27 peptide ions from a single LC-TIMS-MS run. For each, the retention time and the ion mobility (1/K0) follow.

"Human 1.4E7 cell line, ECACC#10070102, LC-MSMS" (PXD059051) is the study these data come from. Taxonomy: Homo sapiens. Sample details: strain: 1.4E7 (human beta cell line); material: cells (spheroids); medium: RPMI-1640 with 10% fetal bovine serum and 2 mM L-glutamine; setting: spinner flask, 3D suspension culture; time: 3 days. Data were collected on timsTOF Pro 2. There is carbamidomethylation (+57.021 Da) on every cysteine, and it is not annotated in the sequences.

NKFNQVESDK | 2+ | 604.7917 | 6.4 min | 0.886
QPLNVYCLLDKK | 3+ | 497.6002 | 30.9 min | 0.766
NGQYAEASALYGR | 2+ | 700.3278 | 18.2 min | 0.968
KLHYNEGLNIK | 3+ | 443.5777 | 12.1 min | 0.761
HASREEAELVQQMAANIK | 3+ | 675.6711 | 27.5 min | 0.932
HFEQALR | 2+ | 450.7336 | 8.2 min | 0.799
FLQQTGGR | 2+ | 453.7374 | 7.8 min | 0.780
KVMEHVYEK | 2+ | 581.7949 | 5.8 min | 0.893
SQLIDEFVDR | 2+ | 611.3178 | 31.4 min | 0.902
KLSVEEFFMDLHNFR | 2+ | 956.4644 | 39.4 min | 1.220
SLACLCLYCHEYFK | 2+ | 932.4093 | 31.6 min | 1.160
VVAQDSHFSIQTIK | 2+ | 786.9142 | 20.6 min | 1.107
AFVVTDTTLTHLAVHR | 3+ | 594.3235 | 28.9 min | 0.867
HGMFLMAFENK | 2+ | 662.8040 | 31.3 min | 0.973
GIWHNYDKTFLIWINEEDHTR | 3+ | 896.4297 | 35.7 min | 1.092
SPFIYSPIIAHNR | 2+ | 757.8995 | 27.8 min | 1.046
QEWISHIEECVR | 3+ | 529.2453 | 26.6 min | 0.837
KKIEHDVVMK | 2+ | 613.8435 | 5.1 min | 0.881
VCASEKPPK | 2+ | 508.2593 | 4.9 min | 0.831
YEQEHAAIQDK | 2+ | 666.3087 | 6.4 min | 0.928
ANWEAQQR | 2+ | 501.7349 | 8.4 min | 0.797
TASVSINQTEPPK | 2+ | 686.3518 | 12.6 min | 0.949
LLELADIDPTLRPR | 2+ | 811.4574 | 34.0 min | 1.133
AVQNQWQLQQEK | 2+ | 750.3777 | 16.4 min | 1.000
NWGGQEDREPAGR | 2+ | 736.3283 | 8.2 min | 0.979
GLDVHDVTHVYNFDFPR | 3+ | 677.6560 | 32.7 min | 0.964
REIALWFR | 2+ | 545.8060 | 29.4 min | 0.867